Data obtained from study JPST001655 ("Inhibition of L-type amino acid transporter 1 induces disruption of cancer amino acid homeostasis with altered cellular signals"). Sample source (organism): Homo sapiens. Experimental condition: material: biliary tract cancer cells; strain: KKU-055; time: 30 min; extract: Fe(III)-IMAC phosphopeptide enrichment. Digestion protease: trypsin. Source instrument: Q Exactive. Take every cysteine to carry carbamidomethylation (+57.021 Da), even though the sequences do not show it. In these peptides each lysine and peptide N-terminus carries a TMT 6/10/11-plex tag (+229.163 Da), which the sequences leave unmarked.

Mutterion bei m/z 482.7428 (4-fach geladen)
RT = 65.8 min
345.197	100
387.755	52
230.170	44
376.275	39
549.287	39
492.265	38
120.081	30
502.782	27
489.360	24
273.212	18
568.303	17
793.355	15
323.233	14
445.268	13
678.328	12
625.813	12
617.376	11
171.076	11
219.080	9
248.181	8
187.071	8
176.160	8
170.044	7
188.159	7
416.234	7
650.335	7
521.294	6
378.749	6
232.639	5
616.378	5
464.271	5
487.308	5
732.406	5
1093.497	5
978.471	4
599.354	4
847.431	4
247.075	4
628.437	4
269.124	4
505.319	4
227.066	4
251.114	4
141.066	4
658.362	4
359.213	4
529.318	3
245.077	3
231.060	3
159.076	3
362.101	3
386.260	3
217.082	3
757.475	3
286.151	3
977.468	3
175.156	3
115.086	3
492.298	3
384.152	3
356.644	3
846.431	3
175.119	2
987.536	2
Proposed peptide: N[Deamidated]FGEDMDDERLK
Chance of being right: 0.99
Molecular formula: C76[13C]8H132N18[15N]2O29S
Precursor error: +1.1 ppm
Backbone bonds with an ion: 11 of 11
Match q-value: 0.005
Stretches of unproven order: none
Fragment matches:
- y1, 376.275
- y2, 489.360
- y3++, 323.233
- y4++, 387.755
- y5++, 445.268
- y6++, 502.782
- y7++, 568.303
- y8++, 625.813
- b1, 345.197
- b2, 492.265
- b3, 549.287
- b4, 678.328
- b5, 793.355
- y3-NH3, 628.437
- y4-NH3, 757.475
- y4-H2O++, 378.749
- y6-NH3, 987.536
- a2, 464.271
- a3, 521.294
- a4, 650.335
- int. GE-CO, 159.076
- int. GE, 187.071
- int. ED-CO, 217.082
- int. DM-CO, 219.080
- int. ED-H2O, 227.066
- int. DD, 231.060
- int. ED, 245.077
- int. DM, 247.075
- int. ER, 286.151
- int. DMD, 362.101
- imm. F, 120.081
- cleaved tag, 230.170